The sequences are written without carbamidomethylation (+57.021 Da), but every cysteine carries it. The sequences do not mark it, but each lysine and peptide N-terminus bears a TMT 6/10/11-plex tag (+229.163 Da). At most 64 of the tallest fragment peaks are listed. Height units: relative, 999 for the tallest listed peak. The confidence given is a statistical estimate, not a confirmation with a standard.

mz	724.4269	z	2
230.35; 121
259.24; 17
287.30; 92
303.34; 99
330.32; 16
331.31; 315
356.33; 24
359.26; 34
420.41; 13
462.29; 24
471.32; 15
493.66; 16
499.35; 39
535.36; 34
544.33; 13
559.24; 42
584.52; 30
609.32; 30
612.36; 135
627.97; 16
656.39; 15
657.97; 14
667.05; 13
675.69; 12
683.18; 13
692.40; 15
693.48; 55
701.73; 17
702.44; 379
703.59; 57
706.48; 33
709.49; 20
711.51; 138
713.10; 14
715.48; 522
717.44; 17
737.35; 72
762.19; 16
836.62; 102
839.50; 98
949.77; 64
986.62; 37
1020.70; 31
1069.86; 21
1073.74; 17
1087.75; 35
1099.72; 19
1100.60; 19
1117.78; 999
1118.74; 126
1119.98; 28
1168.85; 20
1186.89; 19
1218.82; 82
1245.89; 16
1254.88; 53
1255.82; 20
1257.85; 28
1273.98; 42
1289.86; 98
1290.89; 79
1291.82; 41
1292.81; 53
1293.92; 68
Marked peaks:
m/z 303.34: a1
m/z 331.31: b1
m/z 462.29: y4
m/z 499.35: b3
m/z 584.52: a4
m/z 609.32: y5
m/z 612.36: b4
m/z 693.48: b5-H2O
m/z 711.51: b5
m/z 715.48: precursor-H2O 2+
m/z 737.35: y6
m/z 836.62: y7
m/z 839.50: b6
m/z 949.77: y8
m/z 986.62: b7
m/z 1020.70: y9
m/z 1069.86: b8-H2O
m/z 1087.75: b8
m/z 1117.78: y10
m/z 1118.74: y10 M+1
m/z 1168.85: b9-H2O
m/z 1273.98: b10
Leading candidate: TPALVQFTVSR 99%
Mods: only the fixed ones
Elemental formula: C63[13C]4H111N16[15N]O18
Calculated monoisotopic mass: 1446.8398 Da
Intensity explained: 64%
Observed mass: 1446.839 Da
Order not fixed by the main ion series: V9-S10

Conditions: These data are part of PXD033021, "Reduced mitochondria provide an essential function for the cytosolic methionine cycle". Sample species: Paratrimastix pyriformis. Sample details: material: cells; tmt channels: differential centrifugation subcellular fractions (LOPIT). Protease used: trypsin. Spectra from Orbitrap Fusion, fragmentation method CID. MS2 resolution: low (0.5 m/z tolerance).